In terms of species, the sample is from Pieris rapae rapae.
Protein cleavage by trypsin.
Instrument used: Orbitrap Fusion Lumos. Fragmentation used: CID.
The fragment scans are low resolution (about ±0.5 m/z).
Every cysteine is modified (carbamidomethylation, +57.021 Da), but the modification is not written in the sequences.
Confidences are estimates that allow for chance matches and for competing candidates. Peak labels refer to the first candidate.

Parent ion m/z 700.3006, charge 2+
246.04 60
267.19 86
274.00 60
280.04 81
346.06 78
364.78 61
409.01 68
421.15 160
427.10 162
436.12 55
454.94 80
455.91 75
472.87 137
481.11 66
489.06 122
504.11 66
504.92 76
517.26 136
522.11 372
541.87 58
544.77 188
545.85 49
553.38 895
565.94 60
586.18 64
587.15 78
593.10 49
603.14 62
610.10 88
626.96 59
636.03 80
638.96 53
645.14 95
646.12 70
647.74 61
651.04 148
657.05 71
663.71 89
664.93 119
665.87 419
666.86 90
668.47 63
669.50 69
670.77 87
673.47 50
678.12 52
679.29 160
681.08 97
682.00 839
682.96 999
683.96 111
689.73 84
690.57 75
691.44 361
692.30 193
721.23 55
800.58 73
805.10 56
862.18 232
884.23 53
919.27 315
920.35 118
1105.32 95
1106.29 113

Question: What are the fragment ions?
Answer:
  346.06 y3+
  517.26 y5+
  645.14 y6+
  862.18 y8+
  919.27 y9+
  1105.32 y10+
  553.38 y10++
  481.11 b3+
  691.44 p-H2O++
  920.35 y9+ iso1

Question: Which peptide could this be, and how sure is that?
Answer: {"FFWGGCQGNGNR": "99%"}

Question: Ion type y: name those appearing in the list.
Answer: y3, y5, y6, y8, y9 and y10.

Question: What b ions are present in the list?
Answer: b3.

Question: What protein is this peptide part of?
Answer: BPTI/Kunitz inhibitor domain-containing protein (PMACD_LOCUS288, A0A821L3W9, Pieris macdunnoughi), residues 96 to 107; number of other genes with the same peptide: 1.